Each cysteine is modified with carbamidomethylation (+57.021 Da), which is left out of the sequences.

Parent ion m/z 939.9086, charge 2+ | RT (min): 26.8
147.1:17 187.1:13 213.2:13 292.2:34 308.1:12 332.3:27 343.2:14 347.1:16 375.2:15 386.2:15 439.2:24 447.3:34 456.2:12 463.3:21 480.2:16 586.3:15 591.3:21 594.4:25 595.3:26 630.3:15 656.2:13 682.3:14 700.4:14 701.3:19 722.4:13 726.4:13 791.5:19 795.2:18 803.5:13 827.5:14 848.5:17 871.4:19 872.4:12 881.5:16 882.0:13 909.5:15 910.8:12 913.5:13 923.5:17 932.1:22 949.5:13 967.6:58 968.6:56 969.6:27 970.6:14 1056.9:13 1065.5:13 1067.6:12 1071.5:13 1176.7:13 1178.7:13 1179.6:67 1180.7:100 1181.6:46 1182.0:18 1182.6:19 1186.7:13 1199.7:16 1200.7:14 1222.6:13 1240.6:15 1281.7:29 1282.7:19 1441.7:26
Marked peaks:
| m/z | ion |
|---|---|
| 1179.6 | y10 |
| 967.6 | y8 |
| 292.2 | b3 |
| 447.3 | y4 |
| 332.3 | y3 |
| 594.4 | y5 |
| 439.2 | b4 |
| 147.1 | y1 |
| 700.4 | b6 |
| 682.3 | b6-H2O |
Candidates, best first: {"YGAM[Oxidation]CTPDPYLFDGQK": "99%"}
Calculated mass: 1877.7964 Da | Matched intensity: 24% | Bond coverage: 8 of 15 | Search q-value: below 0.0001 | Protein's organism: Nitrosopumilus maritimus | Precursor neutral mass: 1877.803 Da | Residues the ladder does not order: Y1-A3, C5-T6, P7-D8, P9-L11, G14-Q15

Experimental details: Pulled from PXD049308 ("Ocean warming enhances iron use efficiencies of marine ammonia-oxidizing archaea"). Sampled organism(s): Nitrosopumilus maritimus SCM1. The sample: strain: SCM1; material: whole cells; medium: trace metal clean medium with 1 mM ammonia. The peptides come from proteins digested with trypsin. Tandem mass spectra were obtained on Orbitrap Fusion. Low-resolution MS/MS; allow 0.5 m/z on fragment masses.